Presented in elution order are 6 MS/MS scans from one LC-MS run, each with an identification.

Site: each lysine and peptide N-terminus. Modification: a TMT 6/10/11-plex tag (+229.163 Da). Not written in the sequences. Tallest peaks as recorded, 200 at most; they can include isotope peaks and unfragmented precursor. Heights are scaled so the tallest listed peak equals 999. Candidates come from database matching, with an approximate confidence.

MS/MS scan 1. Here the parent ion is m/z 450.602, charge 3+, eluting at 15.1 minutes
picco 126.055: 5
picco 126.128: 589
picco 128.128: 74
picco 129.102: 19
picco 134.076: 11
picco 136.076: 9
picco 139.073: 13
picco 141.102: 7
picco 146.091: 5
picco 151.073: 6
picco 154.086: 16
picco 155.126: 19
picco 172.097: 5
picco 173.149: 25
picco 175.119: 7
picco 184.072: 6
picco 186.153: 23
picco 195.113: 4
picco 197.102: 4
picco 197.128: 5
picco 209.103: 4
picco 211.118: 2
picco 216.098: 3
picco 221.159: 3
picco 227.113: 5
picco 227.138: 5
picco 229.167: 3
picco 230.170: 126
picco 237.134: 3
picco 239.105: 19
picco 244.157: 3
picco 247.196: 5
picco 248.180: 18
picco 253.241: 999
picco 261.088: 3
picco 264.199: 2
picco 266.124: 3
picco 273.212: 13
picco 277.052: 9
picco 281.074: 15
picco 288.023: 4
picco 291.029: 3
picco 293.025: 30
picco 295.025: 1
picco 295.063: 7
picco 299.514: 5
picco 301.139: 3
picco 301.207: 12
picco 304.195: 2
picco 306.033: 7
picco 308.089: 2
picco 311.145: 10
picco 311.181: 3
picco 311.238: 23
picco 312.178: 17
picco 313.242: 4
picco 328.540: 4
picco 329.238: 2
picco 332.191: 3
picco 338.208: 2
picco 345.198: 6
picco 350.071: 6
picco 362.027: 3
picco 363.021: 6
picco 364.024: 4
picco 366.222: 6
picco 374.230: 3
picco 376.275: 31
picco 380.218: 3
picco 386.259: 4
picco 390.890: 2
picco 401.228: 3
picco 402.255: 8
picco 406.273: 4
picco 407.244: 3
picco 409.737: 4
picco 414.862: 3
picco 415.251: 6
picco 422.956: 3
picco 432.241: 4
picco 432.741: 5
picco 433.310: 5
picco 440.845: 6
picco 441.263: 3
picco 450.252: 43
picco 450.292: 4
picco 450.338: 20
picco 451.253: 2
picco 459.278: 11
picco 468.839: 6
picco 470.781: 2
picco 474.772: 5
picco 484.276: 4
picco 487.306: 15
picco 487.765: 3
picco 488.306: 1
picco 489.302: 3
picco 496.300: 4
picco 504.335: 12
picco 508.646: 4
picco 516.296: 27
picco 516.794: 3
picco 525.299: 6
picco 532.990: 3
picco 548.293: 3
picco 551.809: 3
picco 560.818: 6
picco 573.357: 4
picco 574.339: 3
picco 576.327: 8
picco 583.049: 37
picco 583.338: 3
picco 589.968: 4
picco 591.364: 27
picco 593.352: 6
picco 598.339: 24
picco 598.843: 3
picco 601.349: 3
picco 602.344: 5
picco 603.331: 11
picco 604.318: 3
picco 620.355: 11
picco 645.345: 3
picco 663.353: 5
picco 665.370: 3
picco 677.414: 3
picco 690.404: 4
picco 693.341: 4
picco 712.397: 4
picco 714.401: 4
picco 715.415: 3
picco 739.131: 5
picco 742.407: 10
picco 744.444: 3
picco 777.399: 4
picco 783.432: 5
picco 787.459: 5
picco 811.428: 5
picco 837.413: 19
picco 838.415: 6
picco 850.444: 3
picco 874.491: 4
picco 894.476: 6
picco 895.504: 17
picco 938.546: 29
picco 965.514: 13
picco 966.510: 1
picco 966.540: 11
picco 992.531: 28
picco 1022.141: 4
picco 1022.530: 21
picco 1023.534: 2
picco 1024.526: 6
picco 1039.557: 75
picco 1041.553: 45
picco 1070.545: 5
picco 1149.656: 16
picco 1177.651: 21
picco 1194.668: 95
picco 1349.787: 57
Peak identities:
reporter ion: 126.128
reporter ion: 128.128
intact tag: 230.170
y2-NH3^2+: 244.157
a1: 273.212
b1: 301.207
y1: 376.275
b6^2+: 380.218
b2: 402.255
b3-H2O: 441.263
b3: 459.278
y7^2+: 474.772
y2-NH3: 487.306
b8^2+: 487.765
a4: 488.306
y2: 504.335
b4: 516.296
y8^2+: 525.299
y3-H2O: 573.357
y3-NH3: 574.339
y3: 591.364
b5: 603.331
b6-NH3: 742.407
y6-NH3: 874.491
p: 1349.787
First choice: ATGGSRSQK (confidence 90%)
Elemental formula: C50[13C]8H102N16[15N]2O18; Share of listed intensity explained: 32%; Neutral mass: 1348.784 Da; Termini: one end was not made by the enzyme; Residues whose order the peaks leave open: none

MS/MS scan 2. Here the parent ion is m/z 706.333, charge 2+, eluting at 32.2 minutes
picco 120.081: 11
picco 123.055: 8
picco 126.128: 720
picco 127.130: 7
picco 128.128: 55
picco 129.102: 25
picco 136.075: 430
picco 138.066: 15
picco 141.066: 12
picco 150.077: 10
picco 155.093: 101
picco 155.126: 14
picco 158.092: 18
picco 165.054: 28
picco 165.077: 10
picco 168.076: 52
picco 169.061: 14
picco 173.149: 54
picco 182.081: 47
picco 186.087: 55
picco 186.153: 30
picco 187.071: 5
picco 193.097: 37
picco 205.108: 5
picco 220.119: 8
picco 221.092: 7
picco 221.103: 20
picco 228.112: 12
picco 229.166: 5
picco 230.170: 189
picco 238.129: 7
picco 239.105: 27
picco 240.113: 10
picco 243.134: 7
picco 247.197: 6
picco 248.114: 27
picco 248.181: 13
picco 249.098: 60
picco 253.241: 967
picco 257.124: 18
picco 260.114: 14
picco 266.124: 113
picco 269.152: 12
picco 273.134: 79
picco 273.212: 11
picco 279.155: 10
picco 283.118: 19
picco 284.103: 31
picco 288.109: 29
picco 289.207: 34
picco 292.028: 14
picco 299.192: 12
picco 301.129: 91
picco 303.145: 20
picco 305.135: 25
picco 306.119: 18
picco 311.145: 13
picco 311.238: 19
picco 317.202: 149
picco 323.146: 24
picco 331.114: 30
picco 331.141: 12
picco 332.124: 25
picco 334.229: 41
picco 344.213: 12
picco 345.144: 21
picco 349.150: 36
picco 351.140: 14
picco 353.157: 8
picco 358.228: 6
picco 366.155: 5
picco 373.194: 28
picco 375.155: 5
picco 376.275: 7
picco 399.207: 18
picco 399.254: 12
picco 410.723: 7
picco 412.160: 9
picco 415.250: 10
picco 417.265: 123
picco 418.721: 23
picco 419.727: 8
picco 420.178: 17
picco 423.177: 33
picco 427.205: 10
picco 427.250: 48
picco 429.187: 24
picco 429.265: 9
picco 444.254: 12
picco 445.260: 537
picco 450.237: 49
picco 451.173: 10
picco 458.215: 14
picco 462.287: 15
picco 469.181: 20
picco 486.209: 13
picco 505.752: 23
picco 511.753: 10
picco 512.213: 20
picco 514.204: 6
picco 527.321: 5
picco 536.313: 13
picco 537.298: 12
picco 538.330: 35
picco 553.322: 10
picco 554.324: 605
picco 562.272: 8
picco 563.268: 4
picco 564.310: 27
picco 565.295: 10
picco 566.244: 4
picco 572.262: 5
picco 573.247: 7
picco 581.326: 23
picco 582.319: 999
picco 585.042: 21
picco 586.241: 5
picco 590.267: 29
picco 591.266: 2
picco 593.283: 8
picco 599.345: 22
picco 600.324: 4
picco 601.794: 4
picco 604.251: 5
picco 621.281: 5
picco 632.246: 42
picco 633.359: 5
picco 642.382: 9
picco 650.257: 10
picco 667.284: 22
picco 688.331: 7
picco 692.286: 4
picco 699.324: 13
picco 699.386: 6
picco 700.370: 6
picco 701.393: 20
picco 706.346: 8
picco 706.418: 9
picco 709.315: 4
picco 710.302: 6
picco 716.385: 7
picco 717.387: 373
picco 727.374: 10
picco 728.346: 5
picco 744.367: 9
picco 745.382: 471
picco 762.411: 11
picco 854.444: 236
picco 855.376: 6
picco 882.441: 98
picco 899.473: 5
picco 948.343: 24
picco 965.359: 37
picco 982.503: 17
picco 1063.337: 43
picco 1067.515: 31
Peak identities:
reporter ion: 126.128
reporter ion: 127.130
reporter ion: 128.128
imm(Y): 136.075
internal QG-CO: 158.092
y1: 182.081
internal QG: 186.087
internal GY-CO: 193.097
internal GY: 221.092
intact tag: 230.170
internal QH-CO: 238.129
internal QH: 266.124
internal HY-CO: 273.134
a1: 289.207
internal HY: 301.129
b1: 317.202
internal HQG: 323.146
y2: 345.144
internal QGY: 349.150
b4^2+: 373.194
a2: 417.265
b2-H2O: 427.250
internal QHY: 429.187
b2: 445.260
internal YHQG: 486.209
b6^2+: 505.752
y4-H2O: 512.213
a3: 554.324
b3-H2O: 564.310
b3-NH3: 565.295
internal QHYH: 566.244
b3: 582.319
y5-NH3: 650.257
y5: 667.284
a4: 717.387
b4-H2O: 727.374
b4: 745.382
a5: 854.444
b5: 882.441
b7: 1067.515
First choice: SQHYHQGYY (confidence 99%)
Elemental formula: C62[13C]4H87N16[15N]O18; Share of listed intensity explained: 68%; Neutral mass: 1410.651 Da; Termini: one end was not made by the enzyme; Residues whose order the peaks leave open: none

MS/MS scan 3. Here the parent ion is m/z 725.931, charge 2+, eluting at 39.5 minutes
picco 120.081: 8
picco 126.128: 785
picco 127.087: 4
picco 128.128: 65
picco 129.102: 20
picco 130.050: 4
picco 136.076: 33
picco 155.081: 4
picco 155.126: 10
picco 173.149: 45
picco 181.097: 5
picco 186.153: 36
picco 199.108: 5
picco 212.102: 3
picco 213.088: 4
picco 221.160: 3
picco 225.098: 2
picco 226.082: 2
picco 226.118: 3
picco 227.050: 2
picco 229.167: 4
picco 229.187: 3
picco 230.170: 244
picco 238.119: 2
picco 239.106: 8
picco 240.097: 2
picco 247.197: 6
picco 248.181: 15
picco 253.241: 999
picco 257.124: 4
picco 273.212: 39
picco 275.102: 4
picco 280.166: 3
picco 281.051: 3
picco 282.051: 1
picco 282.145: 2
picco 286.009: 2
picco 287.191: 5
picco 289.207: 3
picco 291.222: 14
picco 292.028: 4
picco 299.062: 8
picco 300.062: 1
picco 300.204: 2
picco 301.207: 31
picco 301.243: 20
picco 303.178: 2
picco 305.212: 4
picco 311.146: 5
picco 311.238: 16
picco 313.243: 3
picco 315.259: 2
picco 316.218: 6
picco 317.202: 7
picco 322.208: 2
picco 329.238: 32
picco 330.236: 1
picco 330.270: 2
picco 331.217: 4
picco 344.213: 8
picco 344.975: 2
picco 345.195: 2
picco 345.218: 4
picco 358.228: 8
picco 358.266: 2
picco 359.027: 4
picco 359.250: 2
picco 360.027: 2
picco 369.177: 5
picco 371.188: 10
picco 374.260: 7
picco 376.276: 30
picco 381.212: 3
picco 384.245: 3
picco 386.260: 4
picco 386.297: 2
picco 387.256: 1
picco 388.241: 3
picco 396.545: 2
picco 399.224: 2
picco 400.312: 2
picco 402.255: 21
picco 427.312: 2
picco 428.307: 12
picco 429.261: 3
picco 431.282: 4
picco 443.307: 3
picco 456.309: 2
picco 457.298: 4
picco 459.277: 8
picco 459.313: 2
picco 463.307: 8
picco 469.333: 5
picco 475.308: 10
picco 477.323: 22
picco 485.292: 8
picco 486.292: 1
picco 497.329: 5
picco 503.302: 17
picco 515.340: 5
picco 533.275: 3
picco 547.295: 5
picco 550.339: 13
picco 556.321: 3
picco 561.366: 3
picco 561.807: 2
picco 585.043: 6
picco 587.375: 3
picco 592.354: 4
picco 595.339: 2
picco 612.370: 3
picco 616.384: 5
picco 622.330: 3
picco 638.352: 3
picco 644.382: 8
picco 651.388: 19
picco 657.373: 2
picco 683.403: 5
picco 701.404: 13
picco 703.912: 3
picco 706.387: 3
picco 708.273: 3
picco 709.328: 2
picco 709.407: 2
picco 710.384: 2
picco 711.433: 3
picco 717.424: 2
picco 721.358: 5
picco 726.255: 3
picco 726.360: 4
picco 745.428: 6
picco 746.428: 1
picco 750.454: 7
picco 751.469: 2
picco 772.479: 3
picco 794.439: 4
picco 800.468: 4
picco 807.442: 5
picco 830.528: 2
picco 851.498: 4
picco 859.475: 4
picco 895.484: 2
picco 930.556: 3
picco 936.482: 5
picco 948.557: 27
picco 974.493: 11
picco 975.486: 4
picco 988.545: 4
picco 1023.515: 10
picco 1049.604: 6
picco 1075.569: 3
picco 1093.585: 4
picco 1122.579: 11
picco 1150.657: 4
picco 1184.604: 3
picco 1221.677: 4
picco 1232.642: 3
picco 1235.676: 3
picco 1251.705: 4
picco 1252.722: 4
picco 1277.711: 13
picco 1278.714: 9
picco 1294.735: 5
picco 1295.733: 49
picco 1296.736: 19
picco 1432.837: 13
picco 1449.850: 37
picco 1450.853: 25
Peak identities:
reporter ion: 126.128
reporter ion: 128.128
intact tag: 230.170
a1: 273.212
b1: 301.207
y1-H2O: 358.266
y1-NH3: 359.250
a2: 374.260
y1: 376.276
b2-H2O: 384.245
b2: 402.255
y2: 463.307
a3: 475.308
b3-H2O: 485.292
b3-H2O 13C: 486.292
b3: 503.302
y3: 550.339
y4: 651.388
b5: 701.404
y5: 750.454
a6: 772.479
b6: 800.468
y6: 851.498
y7: 948.557
b8: 988.545
y8: 1049.604
y9: 1150.657
p: 1450.853
First choice: ATTPTVTSSK (confidence 90%)
Elemental formula: C57[13C]8H113N13[15N]2O21; Share of listed intensity explained: 43%; Neutral mass: 1449.847 Da; Termini: one end was not made by the enzyme; Residues whose order the peaks leave open: none

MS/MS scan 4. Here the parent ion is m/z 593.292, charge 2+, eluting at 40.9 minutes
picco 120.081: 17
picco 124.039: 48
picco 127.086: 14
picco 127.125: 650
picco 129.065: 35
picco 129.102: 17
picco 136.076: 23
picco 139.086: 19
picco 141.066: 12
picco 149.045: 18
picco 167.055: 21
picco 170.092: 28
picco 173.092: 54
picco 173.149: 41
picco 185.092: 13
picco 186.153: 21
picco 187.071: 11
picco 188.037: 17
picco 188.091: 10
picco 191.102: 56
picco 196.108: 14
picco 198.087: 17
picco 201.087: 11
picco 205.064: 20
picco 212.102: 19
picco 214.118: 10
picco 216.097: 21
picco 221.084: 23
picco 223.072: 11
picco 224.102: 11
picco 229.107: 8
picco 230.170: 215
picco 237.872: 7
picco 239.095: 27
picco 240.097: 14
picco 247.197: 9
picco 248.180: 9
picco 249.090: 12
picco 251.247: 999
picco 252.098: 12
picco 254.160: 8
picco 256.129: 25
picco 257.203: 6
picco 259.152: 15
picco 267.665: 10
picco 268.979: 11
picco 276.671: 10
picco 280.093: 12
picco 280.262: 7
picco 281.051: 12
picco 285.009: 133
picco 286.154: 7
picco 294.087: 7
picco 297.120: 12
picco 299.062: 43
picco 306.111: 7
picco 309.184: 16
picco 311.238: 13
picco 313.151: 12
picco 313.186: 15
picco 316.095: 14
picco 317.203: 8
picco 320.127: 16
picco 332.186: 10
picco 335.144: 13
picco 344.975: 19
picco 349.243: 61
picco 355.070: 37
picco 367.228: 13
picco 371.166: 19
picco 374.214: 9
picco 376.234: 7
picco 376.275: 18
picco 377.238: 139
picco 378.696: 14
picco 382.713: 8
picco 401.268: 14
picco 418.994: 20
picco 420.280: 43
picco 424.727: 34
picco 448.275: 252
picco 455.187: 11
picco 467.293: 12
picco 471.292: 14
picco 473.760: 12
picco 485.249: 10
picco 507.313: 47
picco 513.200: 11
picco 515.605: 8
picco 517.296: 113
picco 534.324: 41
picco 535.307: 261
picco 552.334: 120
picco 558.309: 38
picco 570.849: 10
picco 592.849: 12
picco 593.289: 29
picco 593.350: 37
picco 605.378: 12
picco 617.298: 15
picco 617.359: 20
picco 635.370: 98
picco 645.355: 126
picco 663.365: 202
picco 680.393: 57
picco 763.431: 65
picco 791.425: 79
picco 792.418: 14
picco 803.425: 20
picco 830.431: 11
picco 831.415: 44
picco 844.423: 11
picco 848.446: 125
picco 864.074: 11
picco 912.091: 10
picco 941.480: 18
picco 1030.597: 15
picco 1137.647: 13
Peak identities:
imm(F): 120.081
reporter ion: 127.125
y2-H2O: 173.092
y2: 191.102
intact tag: 230.170
internal GM[Oxidation]T: 306.111
y3-H2O: 320.127
a1: 349.243
b1: 377.238
a2: 420.280
b2: 448.275
a3: 507.313
b3-H2O: 517.296
b3: 535.307
p^2+: 593.289
a4: 635.370
b4-H2O: 645.355
b4: 663.365
a5: 763.431
b5: 791.425
b6-H2O: 830.431
b6-NH3: 831.415
b6: 848.446
First choice: FASQQGM[Oxidation]TA (confidence 99%)
Elemental formula: C47[13C]4H81N12[15N]O17S; Share of listed intensity explained: 49%; Neutral mass: 1184.569 Da; Termini: one end was not made by the enzyme; Residues whose order the peaks leave open: T8-A9

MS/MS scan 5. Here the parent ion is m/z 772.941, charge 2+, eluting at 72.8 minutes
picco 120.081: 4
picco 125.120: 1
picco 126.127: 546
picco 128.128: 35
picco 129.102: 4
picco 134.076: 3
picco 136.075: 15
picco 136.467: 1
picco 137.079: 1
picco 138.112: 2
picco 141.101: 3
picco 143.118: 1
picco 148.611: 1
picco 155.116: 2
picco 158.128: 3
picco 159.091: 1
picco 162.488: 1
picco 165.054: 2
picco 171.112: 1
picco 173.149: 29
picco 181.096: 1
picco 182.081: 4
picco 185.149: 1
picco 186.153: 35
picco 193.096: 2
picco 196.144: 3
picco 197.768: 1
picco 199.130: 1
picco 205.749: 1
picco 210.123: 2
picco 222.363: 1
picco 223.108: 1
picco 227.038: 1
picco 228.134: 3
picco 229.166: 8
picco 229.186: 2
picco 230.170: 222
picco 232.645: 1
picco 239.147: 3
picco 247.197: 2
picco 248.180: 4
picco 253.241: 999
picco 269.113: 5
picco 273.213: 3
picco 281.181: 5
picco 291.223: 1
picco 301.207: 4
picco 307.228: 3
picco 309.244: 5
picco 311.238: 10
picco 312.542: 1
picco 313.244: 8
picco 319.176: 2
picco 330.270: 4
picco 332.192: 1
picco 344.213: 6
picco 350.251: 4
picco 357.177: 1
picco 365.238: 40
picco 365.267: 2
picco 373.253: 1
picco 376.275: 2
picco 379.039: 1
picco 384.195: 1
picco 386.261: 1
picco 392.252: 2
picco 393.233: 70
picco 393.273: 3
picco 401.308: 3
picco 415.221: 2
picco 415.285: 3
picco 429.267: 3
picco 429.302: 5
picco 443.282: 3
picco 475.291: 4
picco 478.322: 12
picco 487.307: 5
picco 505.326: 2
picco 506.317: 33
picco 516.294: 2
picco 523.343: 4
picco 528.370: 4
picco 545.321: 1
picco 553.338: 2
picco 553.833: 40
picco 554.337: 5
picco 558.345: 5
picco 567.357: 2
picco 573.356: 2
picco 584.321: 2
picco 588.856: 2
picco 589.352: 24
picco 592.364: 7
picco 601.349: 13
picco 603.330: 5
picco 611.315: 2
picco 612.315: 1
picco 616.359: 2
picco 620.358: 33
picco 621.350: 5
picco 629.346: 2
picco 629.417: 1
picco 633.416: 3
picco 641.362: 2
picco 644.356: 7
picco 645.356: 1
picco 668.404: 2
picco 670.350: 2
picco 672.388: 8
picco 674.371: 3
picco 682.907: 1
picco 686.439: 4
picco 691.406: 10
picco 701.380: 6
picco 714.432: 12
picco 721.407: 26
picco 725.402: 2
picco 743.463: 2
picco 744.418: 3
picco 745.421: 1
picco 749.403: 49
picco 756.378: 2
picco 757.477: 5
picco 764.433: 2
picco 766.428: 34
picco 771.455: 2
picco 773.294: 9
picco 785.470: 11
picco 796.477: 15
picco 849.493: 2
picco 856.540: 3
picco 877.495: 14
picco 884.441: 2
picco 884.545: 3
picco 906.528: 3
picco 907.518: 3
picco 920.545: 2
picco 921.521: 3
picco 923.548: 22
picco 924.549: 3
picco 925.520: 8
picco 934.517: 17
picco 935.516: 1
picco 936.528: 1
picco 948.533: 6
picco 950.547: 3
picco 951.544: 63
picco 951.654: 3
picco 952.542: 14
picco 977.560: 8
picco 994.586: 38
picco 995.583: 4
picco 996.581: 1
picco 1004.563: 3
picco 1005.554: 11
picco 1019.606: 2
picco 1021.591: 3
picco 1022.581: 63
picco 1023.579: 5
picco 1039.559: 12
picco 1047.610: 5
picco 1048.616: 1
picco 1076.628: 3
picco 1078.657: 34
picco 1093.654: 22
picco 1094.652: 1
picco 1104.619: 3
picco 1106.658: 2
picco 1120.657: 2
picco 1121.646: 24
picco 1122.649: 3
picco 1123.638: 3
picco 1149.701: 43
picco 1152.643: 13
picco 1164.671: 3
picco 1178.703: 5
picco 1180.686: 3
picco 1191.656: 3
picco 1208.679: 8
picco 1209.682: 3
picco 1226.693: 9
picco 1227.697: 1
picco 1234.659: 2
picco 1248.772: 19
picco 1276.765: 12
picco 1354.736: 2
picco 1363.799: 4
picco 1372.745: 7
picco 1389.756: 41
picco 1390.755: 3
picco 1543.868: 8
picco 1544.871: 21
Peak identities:
reporter ion: 126.127
reporter ion: 128.128
imm(Y): 136.075
imm(Y) 13C: 137.079
y1: 182.081
intact tag: 230.170
y2: 269.113
a1: 365.238
b1: 393.233
a2: 478.322
b2: 506.317
b5-NH3^2+: 545.321
b5^2+: 553.833
b5^2+ 13C: 554.337
b6^2+: 589.352
a3: 592.364
b3-NH3: 603.330
b3: 620.358
a4: 721.407
b4: 749.403
y5: 796.477
y6: 925.520
y7: 1039.559
a5: 1078.657
b5: 1106.658
y8: 1152.643
a7: 1248.772
b7: 1276.765
b8: 1363.799
p: 1544.871
First choice: YLNEKAVSY (confidence 99%)
Elemental formula: C66[13C]8H115N13[15N]2O20; Share of listed intensity explained: 40%; Neutral mass: 1543.867 Da; Termini: one end was not made by the enzyme; Residues whose order the peaks leave open: none

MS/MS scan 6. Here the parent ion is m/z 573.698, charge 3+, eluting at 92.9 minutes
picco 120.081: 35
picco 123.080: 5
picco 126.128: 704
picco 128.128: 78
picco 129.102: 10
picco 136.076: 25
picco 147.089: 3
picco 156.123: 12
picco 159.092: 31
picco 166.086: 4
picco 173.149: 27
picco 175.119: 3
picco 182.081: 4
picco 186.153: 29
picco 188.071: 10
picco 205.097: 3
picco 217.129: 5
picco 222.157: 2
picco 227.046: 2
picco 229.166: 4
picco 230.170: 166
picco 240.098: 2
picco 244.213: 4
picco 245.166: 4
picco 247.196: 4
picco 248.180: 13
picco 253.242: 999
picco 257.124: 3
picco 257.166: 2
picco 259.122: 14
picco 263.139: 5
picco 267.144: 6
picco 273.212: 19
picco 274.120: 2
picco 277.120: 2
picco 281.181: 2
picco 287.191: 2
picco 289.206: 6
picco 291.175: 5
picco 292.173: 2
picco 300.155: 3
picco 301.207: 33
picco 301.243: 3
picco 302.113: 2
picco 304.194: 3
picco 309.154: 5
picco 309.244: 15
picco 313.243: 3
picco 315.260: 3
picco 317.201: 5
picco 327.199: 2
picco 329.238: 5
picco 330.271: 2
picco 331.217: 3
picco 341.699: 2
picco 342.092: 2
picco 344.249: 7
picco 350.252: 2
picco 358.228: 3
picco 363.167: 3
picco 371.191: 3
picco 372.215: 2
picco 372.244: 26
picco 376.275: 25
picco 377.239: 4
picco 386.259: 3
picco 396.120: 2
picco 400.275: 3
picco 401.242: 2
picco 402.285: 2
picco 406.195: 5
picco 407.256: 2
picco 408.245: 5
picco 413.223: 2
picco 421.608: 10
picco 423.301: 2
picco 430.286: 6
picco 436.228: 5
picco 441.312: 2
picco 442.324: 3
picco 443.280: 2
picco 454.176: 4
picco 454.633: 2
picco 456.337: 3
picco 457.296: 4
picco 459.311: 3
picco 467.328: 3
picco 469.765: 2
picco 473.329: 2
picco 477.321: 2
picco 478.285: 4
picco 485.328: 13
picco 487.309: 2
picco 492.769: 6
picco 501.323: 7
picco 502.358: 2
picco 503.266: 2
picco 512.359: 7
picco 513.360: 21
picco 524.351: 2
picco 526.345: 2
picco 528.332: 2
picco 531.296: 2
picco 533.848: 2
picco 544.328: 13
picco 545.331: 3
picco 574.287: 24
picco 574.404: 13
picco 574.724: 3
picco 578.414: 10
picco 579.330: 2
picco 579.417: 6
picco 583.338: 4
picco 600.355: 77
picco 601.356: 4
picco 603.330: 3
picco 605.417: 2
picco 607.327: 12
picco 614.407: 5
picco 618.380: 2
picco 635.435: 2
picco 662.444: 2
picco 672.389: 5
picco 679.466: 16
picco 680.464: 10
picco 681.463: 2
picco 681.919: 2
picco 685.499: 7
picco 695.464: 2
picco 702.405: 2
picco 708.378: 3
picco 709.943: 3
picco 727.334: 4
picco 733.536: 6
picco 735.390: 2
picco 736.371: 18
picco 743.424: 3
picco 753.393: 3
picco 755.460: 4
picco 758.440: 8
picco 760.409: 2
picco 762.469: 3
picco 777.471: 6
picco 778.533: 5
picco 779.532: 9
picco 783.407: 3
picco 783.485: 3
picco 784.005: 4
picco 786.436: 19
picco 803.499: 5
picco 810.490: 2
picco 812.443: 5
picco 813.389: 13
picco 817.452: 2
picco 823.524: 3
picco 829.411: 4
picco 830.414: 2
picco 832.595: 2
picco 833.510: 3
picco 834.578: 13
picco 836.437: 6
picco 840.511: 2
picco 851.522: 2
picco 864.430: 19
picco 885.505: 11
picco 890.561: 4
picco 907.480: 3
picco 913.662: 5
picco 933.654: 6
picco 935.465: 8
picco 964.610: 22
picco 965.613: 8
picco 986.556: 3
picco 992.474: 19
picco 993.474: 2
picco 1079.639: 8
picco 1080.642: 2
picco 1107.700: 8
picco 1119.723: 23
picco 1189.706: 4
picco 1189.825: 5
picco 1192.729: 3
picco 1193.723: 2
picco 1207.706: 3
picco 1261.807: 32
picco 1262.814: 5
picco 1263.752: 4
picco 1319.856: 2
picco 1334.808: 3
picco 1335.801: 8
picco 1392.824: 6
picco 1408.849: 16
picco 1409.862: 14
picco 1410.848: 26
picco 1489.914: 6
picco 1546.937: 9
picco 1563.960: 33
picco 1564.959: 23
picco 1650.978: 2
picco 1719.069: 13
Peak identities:
reporter ion: 126.128
reporter ion: 128.128
imm(W): 159.092
intact tag: 230.170
a1: 273.212
b1: 301.207
a2: 344.249
b2: 372.244
y1: 376.275
y4^2+: 467.328
b3: 485.328
b4: 600.355
b4 13C: 601.356
y8^2+: 709.943
y2: 733.536
a5: 758.440
b5: 786.436
y3: 834.578
b6: 885.505
y4: 933.654
b7: 986.556
y5: 1119.723
p: 1719.069
First choice: AALDWVTKK (confidence 99%)
Elemental formula: C72[13C]12H138N15[15N]3O19; Share of listed intensity explained: 38%; Neutral mass: 1718.072 Da; Termini: one end was not made by the enzyme; Residues whose order the peaks leave open: none

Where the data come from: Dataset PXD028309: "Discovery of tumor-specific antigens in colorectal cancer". The sample was prepared from Homo sapiens. CHAPS lysis, W6/32 anti-HLA class I immunoprecipitation of MHC I peptides, TMT labeling (TMT6plex cell lines, TMT10plex tissues), C18 desalting; nanoLC C18 106-min gradient, Orbitrap Exploris 480 positive mode DDA top20. Proteins were cut into peptides with trypsin. The peptides were measured on Orbitrap Exploris 480.